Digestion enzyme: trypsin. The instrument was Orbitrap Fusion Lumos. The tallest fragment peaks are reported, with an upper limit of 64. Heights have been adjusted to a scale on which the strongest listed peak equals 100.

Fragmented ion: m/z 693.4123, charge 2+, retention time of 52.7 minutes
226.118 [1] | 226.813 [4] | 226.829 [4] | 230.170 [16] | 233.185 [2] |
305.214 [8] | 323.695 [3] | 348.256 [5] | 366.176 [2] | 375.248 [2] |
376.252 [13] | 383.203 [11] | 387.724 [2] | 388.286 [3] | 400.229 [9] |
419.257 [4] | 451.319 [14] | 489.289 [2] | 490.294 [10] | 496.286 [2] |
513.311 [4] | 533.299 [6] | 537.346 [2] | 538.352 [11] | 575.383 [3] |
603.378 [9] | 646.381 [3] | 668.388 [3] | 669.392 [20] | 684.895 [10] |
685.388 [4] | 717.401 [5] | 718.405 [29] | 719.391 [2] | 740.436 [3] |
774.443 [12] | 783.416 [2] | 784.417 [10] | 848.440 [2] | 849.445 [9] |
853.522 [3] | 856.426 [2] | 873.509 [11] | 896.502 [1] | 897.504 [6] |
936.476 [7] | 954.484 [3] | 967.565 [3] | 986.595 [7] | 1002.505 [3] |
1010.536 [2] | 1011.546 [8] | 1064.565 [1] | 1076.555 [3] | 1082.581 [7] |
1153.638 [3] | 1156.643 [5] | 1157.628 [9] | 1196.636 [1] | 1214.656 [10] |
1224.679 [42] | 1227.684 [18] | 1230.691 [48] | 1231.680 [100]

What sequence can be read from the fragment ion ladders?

Precursor m/z 693.4123, charge 2+, neutral mass 1384.810 Da.

Here is the y series, read from the C-terminus and starting from water plus a proton (19.018):
y ion 400.229: +381.211 = an unresolved gap
y ion 513.311: +113.082 = L/I
y ion 740.436: +227.125 = a gap, perhaps A + R, or L/I + N, or Q + V
y ion 853.522: +113.086 = L/I
y ion 967.565: +114.043 = N
Beyond the last y ion, up to the whole peptide (MH+): 418.25 = N with the terminal +304.21

b series, N-terminal residue first, counted from a proton (1.007):
b1 419.257: +418.250 = N with the terminal +304.21
b2 533.299: +114.042 = N
b3 646.381: +113.082 = L/I
b4 774.443: +128.062 = Q
b5 873.509: +99.066 = V
b6 986.595: +113.086 = L/I
MH+ - H2O - last b ion: 381.21 = an unresolved gap

So far the sequence reads [TMTpro]-NNLQVL[381.211], with masses in place of the unread parts. L = Leu or Ile.

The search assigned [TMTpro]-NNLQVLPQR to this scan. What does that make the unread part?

- PQR: calculated 381.212, observed 381.211
Peptide mass: 1384.811 Da (calculated).

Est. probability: 99%
Fragment matches: 774.443 b4, 873.509 b5, 383.203 y3-NH3, 684.895 parent-NH3++, 400.229 y3, 305.214 cleaved tag, 986.595 b6, 533.299 b2, 513.311 y4, 419.257 b1, 646.381 b3, 967.565 y8, 853.522 y7, 740.436 y6, 496.286 y4-NH3
Likely co-fragmented peptide: [TMTpro]-ANLDMSK[TMTpro], charge 2, m/z 693.90; its peaks: 451.319 y1, 490.294 b2, 538.352 y2, 603.378 b3, 669.392 y3, 718.405 b4, 784.417 y4, 849.445 b5, 897.504 y5, 936.476 b6, 1011.546 y6